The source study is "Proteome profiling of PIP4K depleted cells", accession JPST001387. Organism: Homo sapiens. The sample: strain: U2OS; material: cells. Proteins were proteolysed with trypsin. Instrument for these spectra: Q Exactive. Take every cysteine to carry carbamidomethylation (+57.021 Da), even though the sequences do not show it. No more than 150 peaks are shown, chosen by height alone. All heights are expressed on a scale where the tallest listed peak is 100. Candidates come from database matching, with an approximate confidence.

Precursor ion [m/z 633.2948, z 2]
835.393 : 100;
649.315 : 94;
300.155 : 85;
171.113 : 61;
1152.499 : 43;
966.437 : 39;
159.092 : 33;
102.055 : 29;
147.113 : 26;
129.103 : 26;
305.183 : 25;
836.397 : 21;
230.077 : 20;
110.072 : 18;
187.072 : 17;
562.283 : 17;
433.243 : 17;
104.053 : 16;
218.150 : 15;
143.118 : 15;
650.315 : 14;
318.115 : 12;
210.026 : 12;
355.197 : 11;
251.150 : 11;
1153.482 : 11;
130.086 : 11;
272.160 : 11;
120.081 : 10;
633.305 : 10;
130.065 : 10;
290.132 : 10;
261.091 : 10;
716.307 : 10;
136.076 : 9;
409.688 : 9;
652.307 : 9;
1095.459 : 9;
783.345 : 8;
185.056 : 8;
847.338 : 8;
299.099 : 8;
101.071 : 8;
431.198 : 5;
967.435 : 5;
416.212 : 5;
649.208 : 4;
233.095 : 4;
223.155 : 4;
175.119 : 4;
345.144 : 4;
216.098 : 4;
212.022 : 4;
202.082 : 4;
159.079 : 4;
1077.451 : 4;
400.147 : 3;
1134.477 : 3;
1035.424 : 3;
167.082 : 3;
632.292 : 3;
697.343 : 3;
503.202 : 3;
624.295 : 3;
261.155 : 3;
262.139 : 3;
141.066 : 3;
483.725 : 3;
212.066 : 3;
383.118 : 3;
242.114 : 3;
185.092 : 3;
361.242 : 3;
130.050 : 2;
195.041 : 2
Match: LGEMWSEQSAK (prob. 0.99)
Molecular formula: C54H84N14O19S
Monoisotopic mass: 1264.5758 Da
Matched intensity: 75%
Precursor neutral mass: 1264.575 Da
Ion assignments: 835.393 = y7 | 649.315 = y6 | 300.155 = b3 | 171.113 = b2 | 1152.499 = y10 | 966.437 = y8 | 159.092 = immonium W | 102.055 = immonium E | 147.113 = y1 | 129.103 = y1-H2O | 305.183 = y3 | 836.397 = y7 iso1 | 187.072 = internal-GE | 562.283 = y5 | 433.243 = y4 | 104.053 = immonium M | 218.150 = y2 | 143.118 = a2 | 650.315 = y6 iso1 | 318.115 = internal-GEM | 130.086 = y1-NH3 | 272.160 = a3 | 261.091 = internal-EM | 409.688 = y7-NH3++ | 101.071 = immonium Q | 431.198 = b4 | 967.435 = y8 iso1 | 416.212 = y4-NH3 | 233.095 = internal-EM-CO | 345.144 = internal-SEQ | 216.098 = internal-QS | 1134.477 = y10-H2O | 624.295 = parent-H2O++ | 483.725 = y8++